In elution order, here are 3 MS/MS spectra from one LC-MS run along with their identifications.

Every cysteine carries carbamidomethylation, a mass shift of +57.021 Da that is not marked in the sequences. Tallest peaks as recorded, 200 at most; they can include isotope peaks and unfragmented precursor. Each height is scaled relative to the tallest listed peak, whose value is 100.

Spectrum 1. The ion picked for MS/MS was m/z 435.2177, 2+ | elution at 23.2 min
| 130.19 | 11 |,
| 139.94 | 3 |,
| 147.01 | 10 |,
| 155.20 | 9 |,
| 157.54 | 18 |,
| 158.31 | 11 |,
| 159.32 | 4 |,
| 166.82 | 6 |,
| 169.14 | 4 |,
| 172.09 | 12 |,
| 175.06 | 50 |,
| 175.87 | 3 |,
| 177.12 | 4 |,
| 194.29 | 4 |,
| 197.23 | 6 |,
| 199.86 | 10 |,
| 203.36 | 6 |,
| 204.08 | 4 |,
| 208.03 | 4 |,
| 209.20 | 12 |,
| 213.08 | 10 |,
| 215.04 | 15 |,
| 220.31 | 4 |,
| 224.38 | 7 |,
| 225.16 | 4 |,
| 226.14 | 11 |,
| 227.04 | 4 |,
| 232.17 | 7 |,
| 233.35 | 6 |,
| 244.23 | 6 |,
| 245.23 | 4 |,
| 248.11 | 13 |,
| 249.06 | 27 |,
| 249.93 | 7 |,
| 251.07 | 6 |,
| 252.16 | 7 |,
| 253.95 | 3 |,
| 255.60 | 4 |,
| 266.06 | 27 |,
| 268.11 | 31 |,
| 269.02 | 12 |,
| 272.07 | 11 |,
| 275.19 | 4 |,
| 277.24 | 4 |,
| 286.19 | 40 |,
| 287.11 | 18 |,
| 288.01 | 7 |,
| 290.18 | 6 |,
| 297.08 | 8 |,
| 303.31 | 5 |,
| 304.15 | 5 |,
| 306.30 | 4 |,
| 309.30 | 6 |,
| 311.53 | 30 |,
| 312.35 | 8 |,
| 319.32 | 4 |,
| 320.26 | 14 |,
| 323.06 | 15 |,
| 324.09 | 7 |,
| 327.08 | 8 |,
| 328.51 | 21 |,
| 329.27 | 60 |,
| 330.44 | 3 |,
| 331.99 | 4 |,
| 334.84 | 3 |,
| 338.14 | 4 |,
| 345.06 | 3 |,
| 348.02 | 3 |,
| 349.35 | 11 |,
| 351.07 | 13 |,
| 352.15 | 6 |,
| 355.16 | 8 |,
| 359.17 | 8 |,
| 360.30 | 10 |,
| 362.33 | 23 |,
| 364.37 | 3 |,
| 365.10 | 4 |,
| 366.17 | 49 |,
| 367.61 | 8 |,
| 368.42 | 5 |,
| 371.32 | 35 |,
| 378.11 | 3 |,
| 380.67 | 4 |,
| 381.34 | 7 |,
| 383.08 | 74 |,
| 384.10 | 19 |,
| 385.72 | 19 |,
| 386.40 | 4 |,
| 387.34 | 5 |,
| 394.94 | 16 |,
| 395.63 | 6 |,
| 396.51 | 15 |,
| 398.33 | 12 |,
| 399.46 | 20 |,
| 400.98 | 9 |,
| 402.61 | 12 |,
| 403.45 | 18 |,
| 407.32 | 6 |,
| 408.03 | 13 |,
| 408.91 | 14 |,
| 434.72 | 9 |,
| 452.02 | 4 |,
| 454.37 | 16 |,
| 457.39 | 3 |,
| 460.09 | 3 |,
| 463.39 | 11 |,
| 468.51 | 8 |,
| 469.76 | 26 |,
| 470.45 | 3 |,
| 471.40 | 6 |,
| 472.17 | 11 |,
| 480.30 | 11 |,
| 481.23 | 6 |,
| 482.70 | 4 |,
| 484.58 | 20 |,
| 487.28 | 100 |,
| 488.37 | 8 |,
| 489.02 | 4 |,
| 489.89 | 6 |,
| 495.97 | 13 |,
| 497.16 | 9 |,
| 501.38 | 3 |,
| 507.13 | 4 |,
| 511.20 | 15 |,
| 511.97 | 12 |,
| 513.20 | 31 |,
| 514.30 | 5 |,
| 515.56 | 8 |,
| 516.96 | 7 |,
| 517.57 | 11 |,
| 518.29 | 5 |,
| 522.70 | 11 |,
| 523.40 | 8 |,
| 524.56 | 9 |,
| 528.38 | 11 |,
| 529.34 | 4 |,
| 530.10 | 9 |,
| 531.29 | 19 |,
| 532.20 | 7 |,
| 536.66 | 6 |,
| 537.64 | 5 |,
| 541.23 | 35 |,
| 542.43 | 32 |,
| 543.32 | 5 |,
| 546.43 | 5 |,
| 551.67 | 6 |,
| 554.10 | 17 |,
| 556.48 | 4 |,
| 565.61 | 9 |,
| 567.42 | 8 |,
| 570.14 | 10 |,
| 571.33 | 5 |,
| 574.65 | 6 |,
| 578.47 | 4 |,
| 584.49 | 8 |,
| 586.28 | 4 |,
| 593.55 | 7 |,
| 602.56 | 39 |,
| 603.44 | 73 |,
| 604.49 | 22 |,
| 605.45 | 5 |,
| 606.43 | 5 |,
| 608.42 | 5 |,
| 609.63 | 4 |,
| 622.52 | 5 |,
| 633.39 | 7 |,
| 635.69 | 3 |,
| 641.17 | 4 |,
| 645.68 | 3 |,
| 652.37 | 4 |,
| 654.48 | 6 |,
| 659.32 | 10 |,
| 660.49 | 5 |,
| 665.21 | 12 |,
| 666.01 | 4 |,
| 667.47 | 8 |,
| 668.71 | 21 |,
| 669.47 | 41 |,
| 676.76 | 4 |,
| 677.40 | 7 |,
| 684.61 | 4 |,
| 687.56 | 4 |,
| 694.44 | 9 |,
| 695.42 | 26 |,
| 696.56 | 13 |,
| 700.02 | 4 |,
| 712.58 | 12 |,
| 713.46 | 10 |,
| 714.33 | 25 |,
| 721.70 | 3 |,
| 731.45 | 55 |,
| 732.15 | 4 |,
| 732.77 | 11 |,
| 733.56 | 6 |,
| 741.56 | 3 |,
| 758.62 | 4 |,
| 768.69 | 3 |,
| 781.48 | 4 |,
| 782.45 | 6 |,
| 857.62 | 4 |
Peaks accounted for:
175.06  y1
232.17  y2
268.11  b2
329.27  y3
366.17  b3-NH3
383.08  b3
384.10  b3 isotope
487.28  y5
488.37  y5 isotope
541.23  b5
602.56  y6
695.42  b7
696.56  b7 isotope
Proposed sequence: [Gln->pyro-Glu]-QRDASPGR
ID confidence: 0.95
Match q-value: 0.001
Neutral mass: 868.421 Da

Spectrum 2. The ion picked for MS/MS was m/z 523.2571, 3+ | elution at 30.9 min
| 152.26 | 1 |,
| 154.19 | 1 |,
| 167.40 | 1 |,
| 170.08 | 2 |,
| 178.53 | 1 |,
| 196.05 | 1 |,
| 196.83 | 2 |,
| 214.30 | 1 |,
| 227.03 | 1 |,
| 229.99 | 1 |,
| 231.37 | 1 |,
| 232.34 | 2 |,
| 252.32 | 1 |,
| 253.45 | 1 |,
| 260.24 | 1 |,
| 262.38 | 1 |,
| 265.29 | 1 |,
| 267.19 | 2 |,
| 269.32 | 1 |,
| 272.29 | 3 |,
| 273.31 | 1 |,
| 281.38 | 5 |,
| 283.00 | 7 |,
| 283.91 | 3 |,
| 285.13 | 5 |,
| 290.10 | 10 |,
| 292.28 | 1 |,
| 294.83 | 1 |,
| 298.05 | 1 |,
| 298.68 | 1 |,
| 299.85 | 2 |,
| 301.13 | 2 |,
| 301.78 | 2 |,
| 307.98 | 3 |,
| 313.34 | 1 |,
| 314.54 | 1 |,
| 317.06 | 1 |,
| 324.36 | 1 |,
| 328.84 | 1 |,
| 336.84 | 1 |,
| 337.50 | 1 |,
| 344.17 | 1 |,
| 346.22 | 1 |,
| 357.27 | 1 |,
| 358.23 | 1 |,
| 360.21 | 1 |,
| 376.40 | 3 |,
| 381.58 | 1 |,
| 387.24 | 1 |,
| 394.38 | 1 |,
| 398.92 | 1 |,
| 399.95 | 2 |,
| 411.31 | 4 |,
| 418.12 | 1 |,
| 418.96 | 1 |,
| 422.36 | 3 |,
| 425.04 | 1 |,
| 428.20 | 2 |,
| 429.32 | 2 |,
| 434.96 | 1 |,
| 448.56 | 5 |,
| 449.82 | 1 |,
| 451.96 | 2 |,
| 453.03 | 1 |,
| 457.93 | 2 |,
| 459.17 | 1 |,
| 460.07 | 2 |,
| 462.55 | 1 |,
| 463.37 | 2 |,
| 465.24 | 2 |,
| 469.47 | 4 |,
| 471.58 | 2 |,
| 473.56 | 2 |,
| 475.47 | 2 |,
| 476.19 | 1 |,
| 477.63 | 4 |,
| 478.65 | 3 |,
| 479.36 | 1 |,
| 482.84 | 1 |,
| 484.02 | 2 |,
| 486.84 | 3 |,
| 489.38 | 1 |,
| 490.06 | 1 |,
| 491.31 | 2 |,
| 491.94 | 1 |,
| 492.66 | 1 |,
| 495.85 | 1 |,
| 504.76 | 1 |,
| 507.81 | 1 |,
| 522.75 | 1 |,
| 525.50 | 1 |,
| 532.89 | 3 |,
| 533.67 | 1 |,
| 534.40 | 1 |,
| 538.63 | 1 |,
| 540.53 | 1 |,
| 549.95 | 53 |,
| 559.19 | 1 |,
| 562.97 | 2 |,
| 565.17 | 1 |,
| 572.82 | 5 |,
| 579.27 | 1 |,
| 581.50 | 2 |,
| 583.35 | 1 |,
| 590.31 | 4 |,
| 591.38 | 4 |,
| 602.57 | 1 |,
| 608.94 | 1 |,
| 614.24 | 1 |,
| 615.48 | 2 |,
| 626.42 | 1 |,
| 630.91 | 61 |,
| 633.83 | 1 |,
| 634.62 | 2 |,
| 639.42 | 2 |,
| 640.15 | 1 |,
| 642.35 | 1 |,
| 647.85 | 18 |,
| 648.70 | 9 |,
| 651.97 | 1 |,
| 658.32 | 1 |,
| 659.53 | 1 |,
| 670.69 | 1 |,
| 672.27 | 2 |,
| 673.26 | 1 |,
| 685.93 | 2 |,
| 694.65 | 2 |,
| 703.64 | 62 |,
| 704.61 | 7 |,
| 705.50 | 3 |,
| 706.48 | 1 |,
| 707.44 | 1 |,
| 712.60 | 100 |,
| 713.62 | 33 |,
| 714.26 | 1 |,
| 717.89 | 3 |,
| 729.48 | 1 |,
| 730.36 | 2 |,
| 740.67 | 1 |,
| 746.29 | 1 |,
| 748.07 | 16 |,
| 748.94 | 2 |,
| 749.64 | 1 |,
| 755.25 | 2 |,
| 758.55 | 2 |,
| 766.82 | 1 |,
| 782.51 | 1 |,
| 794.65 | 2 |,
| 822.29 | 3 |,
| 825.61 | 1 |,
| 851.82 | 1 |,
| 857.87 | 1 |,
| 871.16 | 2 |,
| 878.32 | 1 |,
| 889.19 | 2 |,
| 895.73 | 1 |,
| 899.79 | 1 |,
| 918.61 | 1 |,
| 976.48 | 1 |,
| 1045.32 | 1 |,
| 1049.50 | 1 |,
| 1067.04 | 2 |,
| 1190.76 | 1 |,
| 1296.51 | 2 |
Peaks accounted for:
272.29  y2
463.37  b8++
717.89  y12-H2O++
Proposed sequence: DCNPQGPRRNTPR
ID confidence: 0.90
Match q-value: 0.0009
Neutral mass: 1566.749 Da

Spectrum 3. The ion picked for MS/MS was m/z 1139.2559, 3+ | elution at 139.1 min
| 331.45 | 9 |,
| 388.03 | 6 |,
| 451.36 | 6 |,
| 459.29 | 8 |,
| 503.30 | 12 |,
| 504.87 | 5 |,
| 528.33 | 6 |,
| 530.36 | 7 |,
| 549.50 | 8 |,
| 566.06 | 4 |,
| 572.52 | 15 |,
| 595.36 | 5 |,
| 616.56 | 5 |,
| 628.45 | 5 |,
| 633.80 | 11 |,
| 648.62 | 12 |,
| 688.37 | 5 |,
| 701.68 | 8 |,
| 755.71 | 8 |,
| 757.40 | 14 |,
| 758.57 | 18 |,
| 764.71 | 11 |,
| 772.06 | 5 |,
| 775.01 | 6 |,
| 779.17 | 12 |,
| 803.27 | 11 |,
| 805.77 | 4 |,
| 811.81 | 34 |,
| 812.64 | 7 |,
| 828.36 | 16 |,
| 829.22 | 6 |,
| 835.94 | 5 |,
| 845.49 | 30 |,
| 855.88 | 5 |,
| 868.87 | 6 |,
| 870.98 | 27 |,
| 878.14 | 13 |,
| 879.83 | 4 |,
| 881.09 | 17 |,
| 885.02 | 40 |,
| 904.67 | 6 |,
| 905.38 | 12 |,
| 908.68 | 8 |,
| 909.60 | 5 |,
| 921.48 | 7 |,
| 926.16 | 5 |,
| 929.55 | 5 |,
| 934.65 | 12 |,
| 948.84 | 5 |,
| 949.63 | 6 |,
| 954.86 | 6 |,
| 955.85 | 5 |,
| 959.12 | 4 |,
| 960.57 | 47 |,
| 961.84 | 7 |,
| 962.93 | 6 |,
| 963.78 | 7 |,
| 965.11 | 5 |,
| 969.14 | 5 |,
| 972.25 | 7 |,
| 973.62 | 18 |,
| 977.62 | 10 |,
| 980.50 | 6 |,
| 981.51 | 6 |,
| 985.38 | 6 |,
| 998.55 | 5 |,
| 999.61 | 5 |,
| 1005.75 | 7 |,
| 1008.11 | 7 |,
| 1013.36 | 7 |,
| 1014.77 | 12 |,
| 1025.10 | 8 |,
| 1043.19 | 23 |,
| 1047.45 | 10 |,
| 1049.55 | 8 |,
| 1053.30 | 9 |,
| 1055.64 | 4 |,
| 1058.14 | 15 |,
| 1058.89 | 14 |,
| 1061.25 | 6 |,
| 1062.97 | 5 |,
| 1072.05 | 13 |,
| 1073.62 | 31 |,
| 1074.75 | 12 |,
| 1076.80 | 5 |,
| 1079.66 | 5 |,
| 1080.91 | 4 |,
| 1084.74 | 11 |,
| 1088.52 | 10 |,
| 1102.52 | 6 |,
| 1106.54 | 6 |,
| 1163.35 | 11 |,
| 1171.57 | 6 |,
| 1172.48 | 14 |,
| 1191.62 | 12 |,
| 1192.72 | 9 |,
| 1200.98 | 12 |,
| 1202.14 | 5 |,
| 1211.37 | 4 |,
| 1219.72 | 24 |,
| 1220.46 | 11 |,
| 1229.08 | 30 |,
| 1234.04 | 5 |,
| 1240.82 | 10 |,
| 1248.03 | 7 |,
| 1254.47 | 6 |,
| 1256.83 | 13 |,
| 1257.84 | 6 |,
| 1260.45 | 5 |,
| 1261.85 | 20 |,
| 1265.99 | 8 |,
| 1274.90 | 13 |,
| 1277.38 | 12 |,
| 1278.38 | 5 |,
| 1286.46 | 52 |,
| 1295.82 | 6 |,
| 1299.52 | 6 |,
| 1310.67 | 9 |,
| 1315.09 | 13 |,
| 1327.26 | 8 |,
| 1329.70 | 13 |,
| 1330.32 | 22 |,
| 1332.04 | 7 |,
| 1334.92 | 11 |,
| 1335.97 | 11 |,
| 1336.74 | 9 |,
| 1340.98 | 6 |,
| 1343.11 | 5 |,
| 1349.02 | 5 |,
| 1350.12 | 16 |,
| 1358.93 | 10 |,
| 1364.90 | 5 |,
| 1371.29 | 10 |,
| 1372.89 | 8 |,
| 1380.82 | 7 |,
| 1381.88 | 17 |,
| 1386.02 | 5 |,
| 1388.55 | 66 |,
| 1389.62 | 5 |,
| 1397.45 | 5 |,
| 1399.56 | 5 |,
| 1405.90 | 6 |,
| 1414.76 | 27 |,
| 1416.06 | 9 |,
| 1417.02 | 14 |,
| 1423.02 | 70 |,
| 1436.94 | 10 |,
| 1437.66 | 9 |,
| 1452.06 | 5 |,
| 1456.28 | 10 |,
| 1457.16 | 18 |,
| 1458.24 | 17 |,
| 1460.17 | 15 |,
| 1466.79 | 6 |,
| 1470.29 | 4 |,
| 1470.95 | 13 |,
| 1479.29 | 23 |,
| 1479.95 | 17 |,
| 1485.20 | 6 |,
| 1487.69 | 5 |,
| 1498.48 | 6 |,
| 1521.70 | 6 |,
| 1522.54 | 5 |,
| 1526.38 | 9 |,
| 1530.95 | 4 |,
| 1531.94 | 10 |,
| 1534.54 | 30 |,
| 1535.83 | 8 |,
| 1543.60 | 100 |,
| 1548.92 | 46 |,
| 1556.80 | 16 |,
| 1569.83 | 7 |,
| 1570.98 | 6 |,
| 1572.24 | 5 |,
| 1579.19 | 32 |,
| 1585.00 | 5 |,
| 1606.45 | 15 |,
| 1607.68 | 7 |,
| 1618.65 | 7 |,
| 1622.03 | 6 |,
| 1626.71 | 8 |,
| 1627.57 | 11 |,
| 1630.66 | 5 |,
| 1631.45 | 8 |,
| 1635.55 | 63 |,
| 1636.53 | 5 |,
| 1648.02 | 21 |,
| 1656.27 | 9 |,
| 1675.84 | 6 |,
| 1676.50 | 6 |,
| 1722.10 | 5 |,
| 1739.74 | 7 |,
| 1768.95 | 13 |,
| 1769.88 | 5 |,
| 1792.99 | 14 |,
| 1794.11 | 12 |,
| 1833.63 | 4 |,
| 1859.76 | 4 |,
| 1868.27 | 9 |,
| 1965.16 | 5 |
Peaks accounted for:
331.45  y3
459.29  y4
572.52  y5
701.68  y6
758.57  y7
779.17  b15++
845.49  y8
881.09  y17++
885.02  b17++
934.65  b18++
960.57  y9
1014.77  b19++
1043.19  b20++
1055.64  y10-H2O
1073.62  y10
1074.75  y10 isotope
1163.35  b23-H2O++
1219.72  b24-H2O++
1229.08  b24++
1256.83  y12-H2O
1257.84  y12-H2O isotope
1261.85  b12
1274.90  y12
1277.38  b25-H2O++
1286.46  b25++
1329.70  b26++
1388.55  y14
1389.62  y14 isotope
1423.02  b28++
1534.54  b30-H2O++
1543.60  b30++
1548.92  y15
1556.80  b15
1579.19  b31++
1635.55  b32++
1648.02  y16
1768.95  b17
1769.88  b17 isotope
1868.27  b18
Proposed sequence: LQAEGHLCPSPAPVVVIVCGGNSIDSGELQALK
ID confidence: 0.99
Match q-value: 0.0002
Neutral mass: 3414.746 Da

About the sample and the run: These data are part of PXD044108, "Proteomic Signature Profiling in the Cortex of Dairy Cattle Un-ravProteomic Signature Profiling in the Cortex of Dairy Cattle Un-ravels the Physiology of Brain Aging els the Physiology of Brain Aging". Biological source: Bos taurus. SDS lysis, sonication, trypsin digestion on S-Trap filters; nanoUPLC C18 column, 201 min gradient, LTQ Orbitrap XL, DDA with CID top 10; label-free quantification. Experimental condition: material: brain cortex; health: healthy; treatment: aged (16-24 years). The protein sample was treated with trypsin for digestion. The technique used to fragment the peptides was CID. MS2 resolution: low (0.5 m/z tolerance).